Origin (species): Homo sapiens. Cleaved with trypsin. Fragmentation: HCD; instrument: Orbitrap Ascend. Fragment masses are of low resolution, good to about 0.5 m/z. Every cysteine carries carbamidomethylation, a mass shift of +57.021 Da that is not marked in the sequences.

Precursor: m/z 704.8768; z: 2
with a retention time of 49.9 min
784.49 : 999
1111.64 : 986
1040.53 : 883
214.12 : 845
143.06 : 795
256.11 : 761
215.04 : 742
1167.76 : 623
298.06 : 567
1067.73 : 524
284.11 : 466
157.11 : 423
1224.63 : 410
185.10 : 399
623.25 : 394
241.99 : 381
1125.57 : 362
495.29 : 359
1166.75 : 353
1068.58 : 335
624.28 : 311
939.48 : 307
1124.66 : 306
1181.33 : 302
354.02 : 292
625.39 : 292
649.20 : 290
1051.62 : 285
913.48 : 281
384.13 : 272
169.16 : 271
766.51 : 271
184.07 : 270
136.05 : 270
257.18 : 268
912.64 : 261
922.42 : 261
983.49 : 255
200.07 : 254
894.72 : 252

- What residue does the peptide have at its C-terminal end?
  The residue is arginine (R).

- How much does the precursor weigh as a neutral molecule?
  Subtract 1.00728 from the m/z and multiply the result by 2: 1407.739 Da.

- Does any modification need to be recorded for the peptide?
  Yes, as follows: a heavy SILAC label on R13.

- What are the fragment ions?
  157.11 = a2; 185.10 = y1 or b2; 625.39 = b7; 784.49 = y6; 912.64 = y7; 983.49 = y8; 1040.53 = y9; 1111.64 = y10; 1224.63 = y11

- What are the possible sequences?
  AILAGAQPIEEMR[Label:13C(6)15N(4)] (99%)